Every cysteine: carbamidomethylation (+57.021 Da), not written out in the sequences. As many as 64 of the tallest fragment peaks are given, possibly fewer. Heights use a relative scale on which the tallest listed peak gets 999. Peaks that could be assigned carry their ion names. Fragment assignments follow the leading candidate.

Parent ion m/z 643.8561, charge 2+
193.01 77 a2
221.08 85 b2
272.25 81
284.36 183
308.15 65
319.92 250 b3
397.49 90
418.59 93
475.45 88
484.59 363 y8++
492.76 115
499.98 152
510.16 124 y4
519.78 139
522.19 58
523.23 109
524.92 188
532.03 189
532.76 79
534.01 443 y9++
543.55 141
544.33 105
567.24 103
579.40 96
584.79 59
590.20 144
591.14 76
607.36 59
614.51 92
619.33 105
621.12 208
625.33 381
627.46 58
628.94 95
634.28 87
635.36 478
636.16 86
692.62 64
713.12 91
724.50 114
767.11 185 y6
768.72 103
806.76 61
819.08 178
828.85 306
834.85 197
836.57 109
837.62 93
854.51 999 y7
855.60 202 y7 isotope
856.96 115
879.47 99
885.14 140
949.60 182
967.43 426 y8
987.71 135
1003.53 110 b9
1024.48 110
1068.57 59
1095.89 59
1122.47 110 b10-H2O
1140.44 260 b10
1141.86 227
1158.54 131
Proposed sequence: GYVLSEQILHK (prob. 99%)
Mods: none
Elemental formula: C59H95N15O17
Monoisotopic mass: 1285.7030 Da
Error: -4.2 ppm
Intensity explained: 36%
Backbone bonds with an ion: 7 of 10
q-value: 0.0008
Neutral mass: 1285.698 Da
Residues the ladder does not order: G1-Y2, E6-Q7

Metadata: Species sampled: Serendipita vermifera MAFF 305830. Sample conditions: method: 2D LC-MS/MS, LTQ Orbitrap. The digestion used trypsin. Fragment m/z values are accurate only to about 0.5.